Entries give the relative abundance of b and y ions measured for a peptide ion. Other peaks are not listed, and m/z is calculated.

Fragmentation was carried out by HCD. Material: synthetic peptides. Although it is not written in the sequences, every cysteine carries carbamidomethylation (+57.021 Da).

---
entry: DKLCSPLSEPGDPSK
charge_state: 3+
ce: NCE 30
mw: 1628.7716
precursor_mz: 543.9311
data:
- [600.30, 100, "y6+"]
- [331.20, 45, "y3+"]
- [300.65, 37, "y6++"]
- [816.37, 29, "y8+"]
- [604.28, 26, "b5+"]
- [814.41, 14, "b7+"]
- [351.17, 11, "b6++"]
- [503.25, 8, "y5+"]
- [517.24, 8, "b4+"]
- [147.11, 7, "y1+"]
- [901.44, 6, "b8+"]
- [1030.49, 6, "b9+"]
- [729.34, 5, "y7+"]
- [701.33, 5, "b6+"]
- [244.13, 4, "b2+"]
- [451.23, 4, "b8++"]
- [302.64, 3, "b5++"]
- [929.46, 3, "y9+"]
- [446.22, 3, "y4+"]
- [234.14, 3, "y2+"]
- [357.21, 2, "b3+"]
- [513.76, 1, "y10++"]
- [407.71, 1, "b7++"]

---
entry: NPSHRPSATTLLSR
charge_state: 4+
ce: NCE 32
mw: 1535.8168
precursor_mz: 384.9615
data:
- [375.24, 100, "y3+"]
- [262.15, 66, "y2+"]
- [175.12, 31, "y1+"]
- [488.32, 15, "y4+"]
- [474.74, 12, "b9++"]
- [525.26, 10, "b10++"]
- [212.10, 8, "b2+"]
- [424.21, 5, "b8++"]
- [592.30, 5, "b5+"]
- [388.69, 4, "b7++"]
- [948.46, 3, "b9+"]
- [188.12, 3, "y3++"]
- [847.42, 3, "b8+"]
- [1049.51, 2, "b10+"]
- [589.37, 2, "y5+"]
- [299.14, 2, "b3+"]
- [345.18, 1, "b6++"]

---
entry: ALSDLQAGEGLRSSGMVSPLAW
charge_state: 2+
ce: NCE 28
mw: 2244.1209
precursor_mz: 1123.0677
data:
- [486.27, 100, "y4+"]
- [276.13, 51, "y2+"]
- [1759.86, 43, "b18+"]
- [573.30, 39, "y5+"]
- [1672.83, 36, "b17+"]
- [387.19, 34, "b4+"]
- [1546.77, 26, "y15+"]
- [205.10, 23, "y1+"]
- [185.13, 20, "b2+"]
- [500.27, 18, "b5+"]
- [1617.81, 18, "y16+"]
- [699.37, 16, "b7+"]
- [628.33, 15, "b6+"]
- [1360.70, 14, "y13+"]
- [1211.64, 13, "b12+"]
- [1573.76, 10, "b16+"]
- [1190.60, 10, "y11+"]
- [880.44, 8, "b18++"]
- [1489.75, 8, "y14+"]
- [928.96, 8, "b19++"]
- [1745.86, 7, "y17+"]
- [787.39, 7, "b16++"]
- [1385.70, 7, "b14+"]
- [836.92, 5, "b17++"]
- [389.22, 5, "y3+"]
- [721.87, 5, "b15++"]
- [985.50, 5, "b20++"]
- [885.43, 5, "b9+"]
- [1442.72, 5, "b15+"]
- [756.39, 4, "b8+"]
- [272.16, 4, "b3+"]
- [1303.68, 4, "y12+"]
- [1055.54, 3, "b11+"]
- [942.45, 3, "b10+"]
- [1298.67, 3, "b13+"]
- [1021.02, 3, "b21++"]
- [745.38, 2, "y14++"]
- [947.47, 2, "y9+"]
- [860.43, 2, "y8+"]
- [987.49, 2, "y19++"]
- [1034.50, 2, "y10+"]
- [1970.00, 2, "b20+"]
- [1858.95, 2, "y18+"]

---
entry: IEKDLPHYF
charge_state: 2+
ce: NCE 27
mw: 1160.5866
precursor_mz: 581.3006
data:
- [919.47, 100, "y7+"]
- [460.24, 90, "y7++"]
- [563.26, 73, "y4+"]
- [417.23, 65, "b7++"]
- [243.13, 51, "b2+"]
- [791.37, 50, "y6+"]
- [833.45, 49, "b7+"]
- [329.15, 49, "y2+"]
- [498.76, 48, "b8++"]
- [524.76, 44, "y8++"]
- [1048.51, 37, "y8+"]
- [599.34, 24, "b5+"]
- [676.35, 21, "y5+"]
- [486.26, 21, "b4+"]
- [466.21, 17, "y3+"]
- [166.09, 8, "y1+"]
- [696.39, 5, "b6+"]
- [371.23, 3, "b3+"]

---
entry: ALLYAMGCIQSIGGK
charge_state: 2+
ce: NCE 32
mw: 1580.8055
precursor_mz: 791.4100
data:
- [919.47, 100, "y9+"]
- [185.13, 100, "b2+"]
- [1050.51, 94, "y10+"]
- [1121.54, 91, "y11+"]
- [1121.55, 91, "b10+"]
- [298.21, 66, "b3+"]
- [261.16, 58, "y3+"]
- [461.27, 58, "y5+"]
- [461.28, 58, "b4+"]
- [1284.61, 48, "y12+"]
- [589.33, 28, "y6+"]
- [702.41, 18, "y7+"]
- [862.45, 18, "y8+"]
- [374.24, 14, "y4+"]
- [532.31, 12, "b5+"]
- [204.13, 12, "y2+"]
- [147.11, 11, "y1+"]
- [1397.69, 9, "y13+"]
- [642.81, 3, "y12++"]

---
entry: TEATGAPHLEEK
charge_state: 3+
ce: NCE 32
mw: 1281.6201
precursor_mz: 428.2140
data:
- [203.10, 100, "y3++"]
- [752.39, 77, "y6+"]
- [376.70, 52, "y6++"]
- [231.10, 43, "b2+"]
- [880.45, 29, "y8+"]
- [147.11, 23, "y1+"]
- [518.28, 22, "y4+"]
- [491.25, 21, "y9++"]
- [276.16, 18, "y2+"]
- [440.73, 16, "y8++"]
- [655.34, 13, "y5+"]
- [328.17, 12, "y5++"]
- [405.20, 6, "y3+"]
- [823.43, 5, "y7+"]
- [526.77, 4, "y10++"]

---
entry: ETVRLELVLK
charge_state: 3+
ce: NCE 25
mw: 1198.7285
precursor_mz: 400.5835
data:
- [435.79, 100, "y7++"]
- [472.35, 88, "y4+"]
- [260.20, 63, "y2+"]
- [485.33, 53, "y8++"]
- [359.27, 44, "y3+"]
- [147.11, 40, "y1+"]
- [535.85, 21, "y9++"]
- [601.39, 20, "y5+"]
- [714.48, 10, "y6+"]
- [236.68, 7, "y4++"]
- [180.14, 3, "y3++"]
- [231.10, 2, "b2+"]
- [841.48, 1, "b7+"]
- [728.39, 1, "b6+"]
- [940.55, 1, "b8+"]
- [599.35, 1, "b5+"]
- [357.74, 1, "y6++"]
- [300.18, 1, "b5++"]
- [486.27, 1, "b4+"]

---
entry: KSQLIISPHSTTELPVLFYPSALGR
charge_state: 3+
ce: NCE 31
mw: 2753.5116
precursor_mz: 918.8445
data:
- [1219.68, 100, "y11+"]
- [600.35, 50, "y6+"]
- [910.48, 46, "y8+"]
- [1023.56, 34, "y9+"]
- [711.88, 33, "b13++"]
- [763.41, 30, "y7+"]
- [768.43, 19, "b14++"]
- [570.36, 14, "b5+"]
- [457.28, 12, "b4+"]
- [683.45, 12, "b6+"]
- [1122.63, 11, "y10+"]
- [546.31, 10, "b10++"]
- [1332.77, 10, "y12+"]
- [502.80, 10, "b9++"]
- [770.48, 8, "b7+"]
- [1535.84, 8, "b14+"]
- [503.29, 7, "y5+"]
- [1422.76, 5, "b13+"]
- [866.49, 5, "b16++"]
- [175.12, 5, "y1+"]
- [1461.81, 5, "y13+"]
- [816.95, 5, "b15++"]
- [647.36, 4, "b12++"]
- [344.19, 4, "b3+"]
- [1004.59, 4, "b9+"]
- [610.35, 4, "y11++"]
- [596.84, 3, "b11++"]
- [923.03, 3, "b17++"]
- [1750.94, 3, "y16+"]
- [216.13, 3, "b2+"]
- [1562.86, 3, "y14+"]
- [232.14, 3, "y2+"]
- [1663.91, 3, "y15+"]
- [345.22, 2, "y3+"]
- [300.68, 2, "y6++"]
- [944.50, 2, "y17++"]
- [416.26, 2, "y4+"]
- [1192.67, 2, "b11+"]
- [993.03, 2, "y18++"]
- [996.56, 2, "b18++"]
- [1313.72, 1, "y24++"]
- [1149.63, 1, "y21++"]
- [1091.62, 1, "b10+"]
- [382.21, 1, "y7++"]
- [1985.05, 1, "y18+"]

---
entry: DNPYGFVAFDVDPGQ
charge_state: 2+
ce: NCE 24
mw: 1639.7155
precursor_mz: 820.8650
data:
- [301.15, 100, "y3+"]
- [416.18, 25, "y4+"]
- [793.35, 24, "b7+"]
- [147.08, 23, "y1+"]
- [694.28, 22, "b6+"]
- [1011.46, 14, "b9+"]
- [864.39, 14, "b8+"]
- [848.38, 13, "y8+"]
- [1340.58, 11, "b12+"]
- [630.27, 10, "y6+"]
- [777.34, 10, "y7+"]
- [1225.55, 8, "b11+"]
- [1126.48, 5, "b10+"]
- [547.21, 5, "b5+"]
- [204.10, 5, "y2+"]
- [490.19, 4, "b4+"]
- [327.13, 3, "b3+"]
- [515.25, 3, "y5+"]
- [230.08, 3, "b2+"]
- [1151.54, 3, "y11+"]
- [1094.52, 2, "y10+"]

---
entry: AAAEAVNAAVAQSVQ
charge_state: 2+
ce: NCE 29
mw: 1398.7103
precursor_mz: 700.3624
data:
- [147.08, 100, "y1+"]
- [246.14, 23, "y2+"]
- [769.38, 21, "b9+"]
- [868.45, 18, "b10+"]
- [698.35, 18, "b8+"]
- [414.20, 17, "b5+"]
- [513.27, 15, "b6+"]
- [343.16, 13, "b4+"]
- [532.27, 13, "y5+"]
- [333.18, 10, "y3+"]
- [214.12, 9, "b3+"]
- [627.31, 8, "b7+"]
- [939.49, 8, "b11+"]
- [461.24, 7, "y4+"]
- [143.08, 6, "b2+"]
- [631.34, 3, "y6+"]
- [1154.58, 3, "b13+"]
- [702.38, 2, "y7+"]
- [1067.55, 2, "b12+"]
- [887.46, 1, "y9+"]
- [773.42, 1, "y8+"]
- [1253.65, 1, "b14+"]
- [986.53, 1, "y10+"]

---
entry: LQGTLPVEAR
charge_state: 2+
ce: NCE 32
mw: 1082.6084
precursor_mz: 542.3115
data:
- [842.47, 100, "y8+"]
- [571.32, 66, "y5+"]
- [242.15, 33, "b2+"]
- [684.40, 14, "y6+"]
- [246.16, 13, "y2+"]
- [785.45, 9, "y7+"]
- [286.16, 8, "y5++"]
- [299.17, 5, "b3+"]
- [175.12, 4, "y1+"]
- [400.22, 4, "b4+"]
- [375.20, 3, "y3+"]
- [970.53, 3, "y9+"]
- [474.27, 2, "y4+"]
- [485.77, 1, "y9++"]
- [513.30, 1, "b5+"]
- [342.71, 1, "y6++"]

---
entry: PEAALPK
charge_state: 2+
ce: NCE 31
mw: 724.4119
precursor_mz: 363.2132
data:
- [244.17, 100, "y2+"]
- [369.18, 35, "b4+"]
- [628.37, 29, "y6+"]
- [499.32, 25, "y5+"]
- [227.10, 24, "b2+"]
- [298.14, 20, "b3+"]
- [147.11, 19, "y1+"]
- [482.26, 13, "b5+"]
- [357.25, 9, "y3+"]
- [428.29, 5, "y4+"]
- [579.31, 2, "b6+"]

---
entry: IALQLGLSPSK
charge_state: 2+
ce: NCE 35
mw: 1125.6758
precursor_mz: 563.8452
data:
- [185.13, 100, "b2+"]
- [701.42, 86, "y7+"]
- [331.20, 84, "y3+"]
- [588.34, 83, "y6+"]
- [418.23, 53, "y4+"]
- [942.56, 42, "y9+"]
- [829.48, 32, "y8+"]
- [147.11, 28, "y1+"]
- [1013.60, 28, "y10+"]
- [298.21, 23, "b3+"]
- [426.27, 20, "b4+"]
- [531.31, 12, "y5+"]
- [234.14, 10, "y2+"]
- [596.38, 3, "b6+"]
- [415.24, 3, "y8++"]